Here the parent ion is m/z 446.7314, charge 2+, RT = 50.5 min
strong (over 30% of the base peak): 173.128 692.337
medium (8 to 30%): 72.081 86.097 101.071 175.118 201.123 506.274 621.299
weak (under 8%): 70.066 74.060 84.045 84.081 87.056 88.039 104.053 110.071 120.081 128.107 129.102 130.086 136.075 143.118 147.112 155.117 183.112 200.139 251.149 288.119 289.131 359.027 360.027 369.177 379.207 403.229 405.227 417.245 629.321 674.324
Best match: TVADTVMR (confidence 99%)
Calculated mass: 891.4484 Da | Intensity explained: 73% | Cleavages seen: 5 of 7 | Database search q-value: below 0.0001 | Source protein: Asparagine synthetase [glutamine-hydrolyzing] 1 (ASN1, P49089) | Location: 539-546 | Residues the ladder does not order: T1-V2, V6-M7
Peak assignments:
- Imm-V, 72.08
- a1, 74.06
- Imm-D, 88.04
- Imm-M, 104.05
- a2, 173.13
- y1, 175.12
- b2-H2O, 183.11
- b2, 201.12
- int(ADT), 288.12
- y2-NH3, 289.13
- b4-H2O, 369.18
- y3, 405.23
- y4, 506.27
- y5, 621.30
- y6-H2O, 674.32
- y6, 692.34

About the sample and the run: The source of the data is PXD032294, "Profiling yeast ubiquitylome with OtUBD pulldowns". The sample analysed here came from Saccharomyces cerevisiae. Experimental condition: material: whole cell lysate, affinity pulldown eluate; medium: YPD; time: mid-exponential phase. Proteins were proteolysed with trypsin. Spectra from Q Exactive.